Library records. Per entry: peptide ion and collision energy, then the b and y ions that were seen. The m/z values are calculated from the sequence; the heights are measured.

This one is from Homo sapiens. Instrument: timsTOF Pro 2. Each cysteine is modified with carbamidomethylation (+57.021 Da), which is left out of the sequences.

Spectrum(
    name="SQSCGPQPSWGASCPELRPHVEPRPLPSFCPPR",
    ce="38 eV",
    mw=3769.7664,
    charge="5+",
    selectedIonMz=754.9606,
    mz_array=np.array([216.098, 369.224, 520.182, 535.776, 662.353, 676.324, 745.293, 776.409, 860.408, 893.464, 929.378, 1028.057, 1070.545, 1092.578, 1264.636]),
    intensity_array=np.array([32, 26, 11, 45, 100, 8, 100, 17, 57, 40, 37, 20, 32, 17, 8]),
    assignment=["b2", "y3", "b5", "y9²⁺", "y11²⁺", "y5", "b7", "y13²⁺", "y7", "y15²⁺", "b9", "y17²⁺", "y9", "y18²⁺", "y21²⁺"]
)

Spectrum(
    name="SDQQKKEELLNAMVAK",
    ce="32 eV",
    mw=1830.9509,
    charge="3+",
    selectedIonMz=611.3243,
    mz_array=np.array([218.150, 317.218, 331.125, 448.259, 459.183, 487.233, 519.296, 543.775, 623.347, 633.339, 687.395, 692.857, 715.373, 746.423, 815.453, 859.507, 973.458, 988.550, 1086.543, 1117.592, 1199.627]),
    intensity_array=np.array([56, 10, 59, 43, 32, 100, 55, 50, 37, 99, 27, 52, 19, 45, 13, 21, 41, 11, 11, 59, 69]),
    assignment=["y2", "y3", "b3", "y4", "b4", "b8²⁺", "y5", "b9²⁺", "y11²⁺", "y6", "y12²⁺", "b12²⁺", "b6", "y7", "y14²⁺", "y8", "b8", "y9", "b9", "y10", "b10"]
)

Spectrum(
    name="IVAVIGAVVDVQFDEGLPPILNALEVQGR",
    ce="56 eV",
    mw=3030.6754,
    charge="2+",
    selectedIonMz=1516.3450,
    mz_array=np.array([360.199, 459.267, 496.349, 588.310, 624.408, 701.394, 723.476, 772.431, 1164.699, 1306.748, 1426.794]),
    intensity_array=np.array([71, 15, 99, 69, 36, 15, 38, 33, 31, 83, 100]),
    assignment=["y3", "y4", "b5", "y5", "b7", "y6", "b8", "y7", "b12", "y12", "b14"]
)

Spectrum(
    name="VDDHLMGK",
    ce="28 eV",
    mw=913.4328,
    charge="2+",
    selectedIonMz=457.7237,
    mz_array=np.array([448.259, 467.188, 580.273, 585.318, 815.372]),
    intensity_array=np.array([95, 100, 20, 71, 23]),
    assignment=["y4", "b4", "b5", "y5", "y7"]
)

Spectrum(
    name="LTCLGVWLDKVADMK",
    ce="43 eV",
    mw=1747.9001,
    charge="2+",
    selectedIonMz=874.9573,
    mz_array=np.array([278.153, 375.170, 464.217, 488.254, 545.275, 563.286, 644.344, 691.381, 806.408, 919.492, 943.507, 1105.571, 1186.629, 1204.639, 1261.661, 1374.745, 1471.761]),
    intensity_array=np.array([85, 83, 67, 73, 52, 52, 100, 17, 15, 17, 50, 74, 38, 39, 15, 38, 32]),
    assignment=["y2", "b3", "y4", "b4", "b5", "y5", "b6", "y6", "y7", "y8", "b8", "y9", "b10", "y10", "y11", "y12", "b13"]
)

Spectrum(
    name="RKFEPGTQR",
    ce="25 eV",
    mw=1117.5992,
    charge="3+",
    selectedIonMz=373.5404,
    mz_array=np.array([285.203, 303.178, 404.225, 432.272, 461.247, 558.299, 561.314, 715.389]),
    intensity_array=np.array([17, 46, 8, 43, 100, 75, 18, 20]),
    assignment=["b2", "y2", "y3", "b3", "y4", "y5", "b4", "b6"]
)

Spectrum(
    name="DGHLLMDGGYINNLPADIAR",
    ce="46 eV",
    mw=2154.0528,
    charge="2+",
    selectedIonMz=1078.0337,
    mz_array=np.array([310.115, 423.199, 642.357, 667.323, 755.441, 1096.611, 1316.696, 1373.717, 1488.744]),
    intensity_array=np.array([84, 82, 78, 88, 57, 100, 88, 22, 57]),
    assignment=["b3", "b4", "y6", "b6", "y7", "y10", "y12", "y13", "y14"]
)

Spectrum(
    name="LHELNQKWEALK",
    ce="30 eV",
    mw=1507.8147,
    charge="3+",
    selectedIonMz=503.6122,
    mz_array=np.array([251.150, 331.234, 380.193, 432.240, 460.277, 493.277, 525.280, 565.322, 607.320, 625.320, 629.843, 646.356, 698.373, 735.378, 774.451, 902.509, 1016.552, 1129.636, 1249.632]),
    intensity_array=np.array([51, 77, 98, 100, 41, 26, 28, 72, 23, 72, 42, 95, 27, 37, 13, 12, 12, 24, 50]),
    assignment=["b2", "y3", "b3", "b7²⁺", "y4", "b4", "b8²⁺", "y9²⁺", "b5", "b10²⁺", "y10²⁺", "y5", "y11²⁺", "b6", "y6", "y7", "y8", "y9", "b10"]
)

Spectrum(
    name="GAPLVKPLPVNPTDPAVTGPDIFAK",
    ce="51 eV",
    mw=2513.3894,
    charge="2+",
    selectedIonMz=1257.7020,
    mz_array=np.array([339.203, 365.218, 438.271, 566.366, 776.503, 1086.667, 1115.609, 1399.794, 1428.737]),
    intensity_array=np.array([24, 51, 61, 20, 22, 20, 67, 20, 100]),
    assignment=["b4", "y3", "b5", "b6", "b8", "b11", "y11", "b14", "y14"]
)

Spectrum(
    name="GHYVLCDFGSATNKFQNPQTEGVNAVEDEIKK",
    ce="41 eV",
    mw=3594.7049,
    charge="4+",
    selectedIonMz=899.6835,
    mz_array=np.array([358.151, 457.219, 517.334, 525.229, 570.303, 632.361, 761.404, 828.926, 845.361, 849.391, 860.472, 913.420, 931.509, 970.441, 1045.552, 1049.451, 1082.997, 1195.103, 1198.042, 1201.642, 1330.685]),
    intensity_array=np.array([68, 25, 100, 10, 74, 45, 28, 28, 44, 48, 50, 22, 10, 45, 50, 25, 56, 35, 56, 59, 11]),
    assignment=["b3", "b4", "y4", "b9²⁺", "b5", "y5", "y6", "y15²⁺", "b7", "b15²⁺", "y7", "b16²⁺", "y8", "b17²⁺", "y9", "b9", "b19²⁺", "y21²⁺", "b21²⁺", "y11", "y12"]
)

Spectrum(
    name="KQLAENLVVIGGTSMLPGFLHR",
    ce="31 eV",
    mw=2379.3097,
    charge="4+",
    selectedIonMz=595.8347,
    mz_array=np.array([312.178, 363.706, 370.245, 399.229, 425.262, 441.282, 529.284, 570.325, 629.352, 636.830, 684.367, 693.372, 726.405, 771.421, 797.452, 839.489, 896.520, 970.525, 970.529, 995.588, 1057.561, 1108.672, 1158.609, 1215.630, 1272.652]),
    intensity_array=np.array([46, 15, 36, 74, 95, 88, 88, 32, 57, 66, 58, 30, 100, 38, 81, 76, 78, 55, 28, 38, 91, 28, 61, 72, 34]),
    assignment=["y2", "y6²⁺", "b3", "b7²⁺", "y3", "b4", "y9²⁺", "b5", "y5", "y12²⁺", "b6", "y13²⁺", "y6", "b15²⁺", "b7", "y7", "b8", "y18²⁺", "y8", "b9", "y9", "b10", "y10", "y11", "y12"]
)